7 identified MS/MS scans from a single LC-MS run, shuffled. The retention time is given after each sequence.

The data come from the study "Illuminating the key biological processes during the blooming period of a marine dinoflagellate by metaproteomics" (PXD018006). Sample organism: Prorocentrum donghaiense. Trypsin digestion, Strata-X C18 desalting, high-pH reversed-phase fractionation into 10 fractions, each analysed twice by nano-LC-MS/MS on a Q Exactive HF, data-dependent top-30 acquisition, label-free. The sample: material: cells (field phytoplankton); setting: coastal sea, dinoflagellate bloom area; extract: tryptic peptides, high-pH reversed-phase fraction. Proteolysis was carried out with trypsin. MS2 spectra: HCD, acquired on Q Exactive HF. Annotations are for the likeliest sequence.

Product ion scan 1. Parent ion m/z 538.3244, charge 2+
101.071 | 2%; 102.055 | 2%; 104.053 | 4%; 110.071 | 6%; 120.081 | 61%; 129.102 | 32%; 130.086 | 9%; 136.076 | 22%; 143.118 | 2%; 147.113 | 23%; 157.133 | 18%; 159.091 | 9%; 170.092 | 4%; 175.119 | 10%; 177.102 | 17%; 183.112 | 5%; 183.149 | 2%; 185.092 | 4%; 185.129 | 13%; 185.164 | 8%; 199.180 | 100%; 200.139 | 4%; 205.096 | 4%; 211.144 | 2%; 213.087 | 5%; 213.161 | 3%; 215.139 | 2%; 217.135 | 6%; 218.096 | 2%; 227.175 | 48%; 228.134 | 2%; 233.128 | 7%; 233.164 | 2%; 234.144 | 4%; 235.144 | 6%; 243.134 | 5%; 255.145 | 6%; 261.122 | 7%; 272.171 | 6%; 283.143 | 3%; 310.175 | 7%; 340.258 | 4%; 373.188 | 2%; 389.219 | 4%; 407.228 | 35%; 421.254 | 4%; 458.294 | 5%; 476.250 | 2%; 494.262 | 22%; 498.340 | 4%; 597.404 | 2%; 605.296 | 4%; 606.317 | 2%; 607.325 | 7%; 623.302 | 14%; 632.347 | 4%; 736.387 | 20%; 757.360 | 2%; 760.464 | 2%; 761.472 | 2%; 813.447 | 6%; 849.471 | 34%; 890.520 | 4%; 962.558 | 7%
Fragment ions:
  147.11 y1 +K
  310.18 y2 +Y
  407.23 y3 +P
  494.26 y4 +S
  623.30 y5 +E
  736.39 y6 +L
  849.47 y7 +L
  962.56 y8 +L
  227.18 b2 +LL
  340.26 b3 +L
  129.10 y1-H2O
  130.09 y1-NH3
  389.22 y3-H2O
  476.25 y4-H2O
  605.30 y5-H2O
  199.18 a2
  185.09 int. SP
  215.14 int. LE-CO
  233.13 int. PY-CO
  243.13 int. LE
  261.12 int. PY
  102.06 Imm-E
  136.08 Imm-Y
Possible identities:
* LLLLESPYK (99%)
Retention time: 40.1 min

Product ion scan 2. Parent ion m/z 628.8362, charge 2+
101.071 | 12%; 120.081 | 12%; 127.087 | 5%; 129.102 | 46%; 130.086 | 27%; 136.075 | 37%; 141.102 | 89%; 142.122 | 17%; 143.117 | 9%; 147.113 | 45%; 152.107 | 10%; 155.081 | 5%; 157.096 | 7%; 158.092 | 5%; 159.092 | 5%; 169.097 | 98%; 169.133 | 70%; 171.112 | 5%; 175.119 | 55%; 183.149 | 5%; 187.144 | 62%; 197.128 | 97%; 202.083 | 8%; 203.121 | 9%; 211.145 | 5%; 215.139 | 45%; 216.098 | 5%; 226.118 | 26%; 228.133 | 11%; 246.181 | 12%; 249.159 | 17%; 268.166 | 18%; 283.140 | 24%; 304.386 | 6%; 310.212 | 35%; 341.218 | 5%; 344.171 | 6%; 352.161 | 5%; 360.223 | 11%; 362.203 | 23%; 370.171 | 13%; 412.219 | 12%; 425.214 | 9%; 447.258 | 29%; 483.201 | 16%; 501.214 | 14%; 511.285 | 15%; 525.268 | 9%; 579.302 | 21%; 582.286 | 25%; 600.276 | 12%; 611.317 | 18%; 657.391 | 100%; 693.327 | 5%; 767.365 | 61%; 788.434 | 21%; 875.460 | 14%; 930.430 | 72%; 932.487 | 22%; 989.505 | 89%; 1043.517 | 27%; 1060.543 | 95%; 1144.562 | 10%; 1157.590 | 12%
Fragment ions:
  147.11 y1 +K
  246.18 y2 +V
  360.22 y3 +N
  447.26 y4 +S
  657.39 y6 +PL
  788.43 y7 +M
  875.46 y8 +S
  932.49 y9 +G
  989.51 y10 +G
  1060.54 y11 +A
  1157.59 y12 +P
  579.30 y12++
  197.13 b2 +VP
  268.17 b3 +A
  600.28 b7
  129.10 y1-H2O
  130.09 y1-NH3
  1043.52 y11-NH3
  169.13 a2
  141.10 int. PA-CO
  169.10 int. PA
  183.15 int. PL-CO
  202.08 int. SN
  211.15 int. PL
  226.12 int. PAG
  283.14 int. PAGG
  370.17 int. PAGGS
  412.22 int. PLSN
  501.21 int. PAGGSM
  511.29 int. PLSNV
Possible identities:
* VPAGGSMPLSNVK (99%)
Retention time: 26.5 min

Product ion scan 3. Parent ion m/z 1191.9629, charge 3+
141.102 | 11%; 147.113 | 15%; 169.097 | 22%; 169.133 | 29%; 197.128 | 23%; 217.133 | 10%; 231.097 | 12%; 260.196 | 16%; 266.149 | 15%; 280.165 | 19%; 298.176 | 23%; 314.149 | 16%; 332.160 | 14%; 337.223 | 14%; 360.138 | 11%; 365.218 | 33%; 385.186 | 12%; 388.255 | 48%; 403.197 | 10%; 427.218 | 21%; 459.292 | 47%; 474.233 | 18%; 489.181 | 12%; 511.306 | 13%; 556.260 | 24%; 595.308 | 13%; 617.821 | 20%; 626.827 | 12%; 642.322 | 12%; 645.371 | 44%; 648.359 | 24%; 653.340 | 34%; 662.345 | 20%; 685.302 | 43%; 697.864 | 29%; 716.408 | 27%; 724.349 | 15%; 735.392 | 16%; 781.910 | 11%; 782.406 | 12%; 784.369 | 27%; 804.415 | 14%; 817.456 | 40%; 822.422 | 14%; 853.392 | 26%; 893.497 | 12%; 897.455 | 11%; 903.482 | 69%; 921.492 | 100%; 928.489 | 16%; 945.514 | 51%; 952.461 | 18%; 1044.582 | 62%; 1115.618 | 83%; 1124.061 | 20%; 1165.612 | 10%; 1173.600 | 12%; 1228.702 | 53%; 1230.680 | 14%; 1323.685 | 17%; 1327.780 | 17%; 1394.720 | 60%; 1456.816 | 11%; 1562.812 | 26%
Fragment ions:
  147.11 y1 +K
  260.20 y2 +I
  388.26 y4 +GA
  459.29 y5 +A
  645.37 y6 +W
  716.41 y7 +A
  817.46 y8 +T
  945.51 y9 +Q
  1044.58 y10 +V
  1115.62 y11 +A
  1228.70 y12 +I
  1327.78 y13 +V
  1456.82 y14 +E
  511.31 b4
  648.36 b5 +H
  735.39 b6 +S
  822.42 b7 +S
  921.49 b8 +V
  1165.61 b10 +PF
  626.83 b11++ +S
  1323.69 b12 +A
  662.35 b12++
  1394.72 b13 +A
  697.86 b13++
  1562.81 b15 +PA
  781.91 b15++
  1124.06 b21++
  1173.60 b22++ +V
  928.49 y9-NH3
  804.42 b7-H2O
  903.48 b8-H2O
  617.82 b11-H2O++
  653.34 b12-H2O++
  893.50 a8
  141.10 int. AP-CO
  169.10 int. AP
  169.13 int. VP-CO
  197.13 int. VP
  231.10 int. TE
  266.15 int. PAP
  280.17 int. PVT-H2O
  298.18 int. PVT
  314.15 int. PFS-H2O
  332.16 int. PFS
  360.14 int. TEE
  365.22 int. PAPV
  403.20 int. PFSA
  427.22 int. PVTE
  474.23 int. PFSAA
  489.18 int. TEEE
  556.26 int. PVTEE
  595.31 int. PAPVTE
  685.30 int. PVTEEE
  782.41 b15++ isotope
Possible identities:
* IFLHHSSVPFSAAPAPVTEEEVIAVQTAWAGAIK (99%)
Retention time: 53.3 min

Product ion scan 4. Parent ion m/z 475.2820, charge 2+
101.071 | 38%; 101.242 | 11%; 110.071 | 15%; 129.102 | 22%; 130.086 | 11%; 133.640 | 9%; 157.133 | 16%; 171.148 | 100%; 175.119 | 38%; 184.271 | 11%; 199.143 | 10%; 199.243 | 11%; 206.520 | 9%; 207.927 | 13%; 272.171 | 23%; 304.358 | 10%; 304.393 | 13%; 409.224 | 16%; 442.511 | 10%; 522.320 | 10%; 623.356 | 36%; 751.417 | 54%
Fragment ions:
  175.12 y1 +R
  272.17 y2 +P
  409.22 y3 +H
  522.32 y4 +L
  623.36 y5 +T
  751.42 y6 +Q
  199.14 b2 +VV
  171.15 a2
  101.07 Imm-Q
  110.07 Imm-H
Possible identities:
* VVQTLHPR (99%)
Retention time: 14.4 min

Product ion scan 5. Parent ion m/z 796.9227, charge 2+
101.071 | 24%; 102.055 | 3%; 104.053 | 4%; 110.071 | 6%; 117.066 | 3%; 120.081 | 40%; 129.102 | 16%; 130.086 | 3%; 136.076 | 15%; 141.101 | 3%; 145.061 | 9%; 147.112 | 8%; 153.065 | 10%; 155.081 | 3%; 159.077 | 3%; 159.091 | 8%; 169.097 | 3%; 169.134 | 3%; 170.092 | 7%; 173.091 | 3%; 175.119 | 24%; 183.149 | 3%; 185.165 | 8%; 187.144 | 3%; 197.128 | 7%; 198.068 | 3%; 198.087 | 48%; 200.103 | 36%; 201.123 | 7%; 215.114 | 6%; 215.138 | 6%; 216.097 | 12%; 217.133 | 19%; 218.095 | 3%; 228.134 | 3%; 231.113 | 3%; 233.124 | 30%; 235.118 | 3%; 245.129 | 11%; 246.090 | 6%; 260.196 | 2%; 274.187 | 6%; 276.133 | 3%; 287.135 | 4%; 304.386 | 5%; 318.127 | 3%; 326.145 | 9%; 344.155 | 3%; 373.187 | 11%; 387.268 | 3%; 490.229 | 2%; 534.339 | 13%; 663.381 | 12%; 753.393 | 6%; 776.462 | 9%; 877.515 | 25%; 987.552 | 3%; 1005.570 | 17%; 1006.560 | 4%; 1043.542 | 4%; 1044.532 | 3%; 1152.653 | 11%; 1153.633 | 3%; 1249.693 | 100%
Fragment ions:
  175.12 y1 +R
  274.19 y2 +V
  387.27 y3 +L
  534.34 y4 +F
  663.38 y5 +E
  776.46 y6 +L
  877.52 y7 +T
  1005.57 y8 +Q
  1249.69 y10 +PF
  145.06 b2 +GS
  216.10 b3 +A
  344.16 b4 +Q
  987.55 y8-H2O
  198.09 b3-H2O
  326.15 b4-H2O
  117.07 a2
  159.08 int. SA
  187.14 int. TL-CO
  197.13 int. TL-H2O
  200.10 int. AQ
  215.14 int. TL
  217.13 int. PF-CO
  245.13 int. PF
  276.13 int. FQ
  287.14 int. SAQ
  373.19 int. QPF
  101.07 Imm-Q
  102.06 Imm-E
  120.08 Imm-F
Possible identities:
* GSAQPFQTLEFLVR (99%)
Retention time: 53.3 min

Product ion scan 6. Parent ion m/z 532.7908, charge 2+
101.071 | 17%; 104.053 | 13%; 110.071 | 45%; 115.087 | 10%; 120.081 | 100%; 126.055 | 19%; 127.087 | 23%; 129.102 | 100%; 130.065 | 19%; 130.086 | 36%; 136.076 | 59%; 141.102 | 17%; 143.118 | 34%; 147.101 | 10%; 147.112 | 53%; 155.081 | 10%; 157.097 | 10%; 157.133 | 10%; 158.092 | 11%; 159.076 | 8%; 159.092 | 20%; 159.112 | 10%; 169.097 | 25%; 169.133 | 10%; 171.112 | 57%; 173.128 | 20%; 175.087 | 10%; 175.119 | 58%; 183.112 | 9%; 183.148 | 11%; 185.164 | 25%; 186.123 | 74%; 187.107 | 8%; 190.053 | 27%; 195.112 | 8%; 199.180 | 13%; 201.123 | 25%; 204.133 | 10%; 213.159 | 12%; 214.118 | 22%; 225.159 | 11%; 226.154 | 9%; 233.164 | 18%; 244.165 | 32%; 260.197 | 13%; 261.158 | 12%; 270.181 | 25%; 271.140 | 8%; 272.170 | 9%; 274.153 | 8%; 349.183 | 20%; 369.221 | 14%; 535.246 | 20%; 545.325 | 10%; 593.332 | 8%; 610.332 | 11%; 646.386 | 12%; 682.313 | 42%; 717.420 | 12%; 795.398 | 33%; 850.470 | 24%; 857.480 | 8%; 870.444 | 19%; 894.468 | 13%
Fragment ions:
  175.12 y1 +R
  349.18 y3 +SS
  535.25 y5 +AD
  682.31 y6 +F
  795.40 y7 +L
  894.47 y8 +V
  171.11 b2 +VA
  270.18 b3 +V
  158.09 y1-NH3
  143.12 a2
  120.08 Imm-F
Possible identities:
* VAVLFADSSR (99%)
Retention time: 32.8 min

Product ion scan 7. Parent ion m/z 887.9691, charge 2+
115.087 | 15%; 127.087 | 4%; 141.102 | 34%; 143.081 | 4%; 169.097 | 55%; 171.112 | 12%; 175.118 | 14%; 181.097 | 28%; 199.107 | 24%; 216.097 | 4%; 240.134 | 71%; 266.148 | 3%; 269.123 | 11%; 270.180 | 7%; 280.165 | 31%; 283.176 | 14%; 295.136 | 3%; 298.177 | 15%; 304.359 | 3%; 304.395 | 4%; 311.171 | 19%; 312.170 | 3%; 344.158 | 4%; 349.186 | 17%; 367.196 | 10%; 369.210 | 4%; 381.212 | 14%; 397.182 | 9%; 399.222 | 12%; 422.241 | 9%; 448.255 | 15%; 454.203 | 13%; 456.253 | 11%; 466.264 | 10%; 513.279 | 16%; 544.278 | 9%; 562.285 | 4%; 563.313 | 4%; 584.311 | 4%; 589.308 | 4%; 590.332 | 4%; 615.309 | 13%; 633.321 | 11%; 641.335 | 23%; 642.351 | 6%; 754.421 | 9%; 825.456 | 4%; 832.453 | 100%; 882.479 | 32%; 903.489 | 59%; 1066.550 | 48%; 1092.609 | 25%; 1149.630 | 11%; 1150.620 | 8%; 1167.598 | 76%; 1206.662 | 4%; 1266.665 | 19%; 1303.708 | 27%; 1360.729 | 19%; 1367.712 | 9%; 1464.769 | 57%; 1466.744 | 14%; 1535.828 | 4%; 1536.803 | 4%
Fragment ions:
  175.12 y1 +R
  456.25 y4 +PPS
  513.28 y5 +G
  584.31 y6 +A
  641.34 y7 +G
  754.42 y8 +I
  825.46 y9 +A
  882.48 y10 +G
  1092.61 y12 +PI
  1149.63 y13 +G
  1206.66 y14 +G
  1303.71 y15 +P
  1360.73 y16 +G
  216.10 b3 +AGS
  344.16 b5 +AG
  269.12 b4-H2O
  397.18 b6-H2O
  454.20 b7-H2O
  422.24 int. PGGPI
Possible identities:
* AGSAGAGPGGPIGAIGAGPPSR (90%)
Retention time: 30.6 min